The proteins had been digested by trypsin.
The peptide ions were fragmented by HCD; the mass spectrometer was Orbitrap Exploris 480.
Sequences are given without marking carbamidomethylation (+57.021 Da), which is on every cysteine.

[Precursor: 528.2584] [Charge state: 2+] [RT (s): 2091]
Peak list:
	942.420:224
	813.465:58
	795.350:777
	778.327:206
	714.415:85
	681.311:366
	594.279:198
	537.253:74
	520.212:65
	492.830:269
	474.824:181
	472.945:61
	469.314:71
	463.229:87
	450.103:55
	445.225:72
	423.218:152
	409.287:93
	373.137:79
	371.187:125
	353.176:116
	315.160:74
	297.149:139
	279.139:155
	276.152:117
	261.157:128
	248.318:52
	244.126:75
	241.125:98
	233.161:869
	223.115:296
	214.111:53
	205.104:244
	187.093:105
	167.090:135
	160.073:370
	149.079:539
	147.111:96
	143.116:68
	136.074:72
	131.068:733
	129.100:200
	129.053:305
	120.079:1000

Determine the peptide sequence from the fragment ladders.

The precursor, m/z 528.2584 with charge state 2+, has neutral mass 1054.502 Da.

y ladder from the C-terminus, baseline water + proton = 19.018:
y1 147.111: +128.093 = K
y2 276.152: +129.041 = E
y3 423.218: +147.066 = F
y5 594.279: +171.061 = perhaps G + N (order unknown)
y6 681.311: +87.032 = S
y7 795.350: +114.039 = N
y8 942.420: +147.070 = F
From the last y ion to the intact peptide (MH+): 113.09 = L/I

Combined: LFNS(171.061 Da)FEK. These steps give only the mass of each gap. L stands for leucine or isoleucine, which have the same mass.

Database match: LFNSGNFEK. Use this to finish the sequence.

The gap of 171.061 is GN, calculated 171.064.
Its calculated mass is 1054.508 Da, and the precursor gives 1054.502.

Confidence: 90%
Assignments:
120.079	immonium F
129.100	y1-H2O
147.111	y1
233.161	a2
261.157	b2
276.152	y2
423.218	y3
594.279	y5
681.311	y6
778.327	y7-NH3
795.350	y7
942.420	y8